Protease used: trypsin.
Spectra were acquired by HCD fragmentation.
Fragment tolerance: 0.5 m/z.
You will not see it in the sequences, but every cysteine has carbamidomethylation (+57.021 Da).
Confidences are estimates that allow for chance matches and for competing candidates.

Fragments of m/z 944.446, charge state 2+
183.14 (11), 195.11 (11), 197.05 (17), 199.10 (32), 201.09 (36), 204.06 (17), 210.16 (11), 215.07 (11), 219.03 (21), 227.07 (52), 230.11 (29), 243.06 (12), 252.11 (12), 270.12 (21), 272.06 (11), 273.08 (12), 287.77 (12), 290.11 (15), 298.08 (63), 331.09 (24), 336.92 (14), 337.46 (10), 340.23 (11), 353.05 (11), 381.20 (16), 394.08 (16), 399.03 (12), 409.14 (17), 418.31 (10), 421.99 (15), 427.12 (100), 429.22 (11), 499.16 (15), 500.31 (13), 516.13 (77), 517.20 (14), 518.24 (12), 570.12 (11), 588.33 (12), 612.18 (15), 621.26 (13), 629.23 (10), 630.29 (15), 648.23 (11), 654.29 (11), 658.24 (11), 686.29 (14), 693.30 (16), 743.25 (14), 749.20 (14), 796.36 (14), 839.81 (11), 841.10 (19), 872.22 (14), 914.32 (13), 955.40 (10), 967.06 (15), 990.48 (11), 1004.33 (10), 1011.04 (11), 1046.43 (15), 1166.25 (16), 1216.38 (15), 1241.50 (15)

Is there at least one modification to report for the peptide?
No, nothing to report.

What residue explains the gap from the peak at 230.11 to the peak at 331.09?
The match is threonine (T): gap 100.98, residue mass 101.05.

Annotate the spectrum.
y5+ 516.13, b2+ 230.11, b3+ 331.09, y2+ 219.03, b5-H2O+ 499.16, b13-H2O+ 1241.50, y3+ 290.11, b5+ 517.20, b6+ 588.33, b7-NH3+ 658.24, b10+ 990.48, y3-H2O+ 272.06, y6+ 629.23, y10+ 955.40

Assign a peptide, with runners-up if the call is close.
TQTSVASEEGPATLPEAEA - 0.99

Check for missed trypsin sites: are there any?
It has none.